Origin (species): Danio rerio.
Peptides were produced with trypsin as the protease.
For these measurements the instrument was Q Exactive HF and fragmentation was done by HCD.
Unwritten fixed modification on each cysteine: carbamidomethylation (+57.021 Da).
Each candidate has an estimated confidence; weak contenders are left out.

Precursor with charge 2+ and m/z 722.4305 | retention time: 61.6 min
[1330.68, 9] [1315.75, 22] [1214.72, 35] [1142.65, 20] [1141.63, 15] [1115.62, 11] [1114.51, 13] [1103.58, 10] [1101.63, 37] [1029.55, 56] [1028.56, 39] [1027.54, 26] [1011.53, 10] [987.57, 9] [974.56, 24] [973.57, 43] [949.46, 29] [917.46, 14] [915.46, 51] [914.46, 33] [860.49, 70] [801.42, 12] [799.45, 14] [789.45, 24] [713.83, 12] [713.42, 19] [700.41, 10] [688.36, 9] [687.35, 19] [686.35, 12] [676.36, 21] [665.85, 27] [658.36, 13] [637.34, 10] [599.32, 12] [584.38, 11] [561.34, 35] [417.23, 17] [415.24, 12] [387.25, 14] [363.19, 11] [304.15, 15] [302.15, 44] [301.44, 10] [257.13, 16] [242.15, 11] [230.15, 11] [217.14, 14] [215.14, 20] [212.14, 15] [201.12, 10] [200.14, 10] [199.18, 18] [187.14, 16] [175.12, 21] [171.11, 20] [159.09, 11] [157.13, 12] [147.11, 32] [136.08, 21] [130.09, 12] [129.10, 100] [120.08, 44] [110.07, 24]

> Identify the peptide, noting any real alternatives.
KTLQLALDLVSSR (firm, 99%)

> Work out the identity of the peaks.
860.49 is y8, 973.57 is y9, 1101.63 is y10, 561.34 is y5, 1214.72 is y11, 789.45 is y7, 1315.75 is y12, 175.12 is y1, 676.36 is y6, 713.42 is precursor-H2O(2+), 212.14 is b2-H2O, 658.36 is y6-H2O, 230.15 is b2, 584.38 is b5
Probable co-eluting peptide: IGMLIDLSHVSEK, 2+, precursor 721.39. Ions: 147.11 is y1, 171.11 is b2, 302.15 is b3, 363.19 is y3, 415.24 is b4, 599.32 is y5, 686.35 is y6, 914.46 is y8, 1027.54 is y9